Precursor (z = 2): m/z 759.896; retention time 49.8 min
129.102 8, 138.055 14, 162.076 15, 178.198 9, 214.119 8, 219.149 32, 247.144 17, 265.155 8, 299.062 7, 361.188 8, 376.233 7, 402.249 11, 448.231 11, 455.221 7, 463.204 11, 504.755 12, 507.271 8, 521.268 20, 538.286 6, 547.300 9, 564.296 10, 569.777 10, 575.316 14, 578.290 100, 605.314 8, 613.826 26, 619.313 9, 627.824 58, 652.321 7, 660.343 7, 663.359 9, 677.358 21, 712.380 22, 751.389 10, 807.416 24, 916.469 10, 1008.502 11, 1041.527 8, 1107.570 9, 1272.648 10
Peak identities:
| m/z | ion |
|---|---|
| 214.119 | internal VN |
| 219.149 | a2 |
| 247.144 | b2 |
| 265.155 | y2 |
| 361.188 | b3 |
| 448.231 | internal PHNV |
| 521.268 | b9^2 |
| 547.300 | internal PHNVV |
| 569.777 | b10-NH3^2 |
| 578.290 | b10^2 |
| 619.313 | b11-NH3^2 |
| 627.824 | b11^2 |
| 660.343 | b6 |
| 677.358 | b12^2 |
| 712.380 | y6 |
| 751.389 | precursor-NH3^2 |
| 807.416 | b7 |
| 916.469 | y8 |
| 1041.527 | b9 |
| 1272.648 | y11 |
Candidate: FVNNKGFPHNVVF [99%]
Monoisotopic mass: 1517.7779 Da; Backbone bonds with an ion: 9 of 12; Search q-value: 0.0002; Neutral mass: 1517.777 Da; Order taken from the database: F1-V2, N4-K5, P8-H9

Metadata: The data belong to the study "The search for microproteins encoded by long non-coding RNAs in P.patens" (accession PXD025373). Biological source: Physcomitrium patens. Sample details: material: gametophore; extract: endogenous peptides. Digestion enzyme: none used. Data were collected with HCD fragmentation on Q Exactive HF.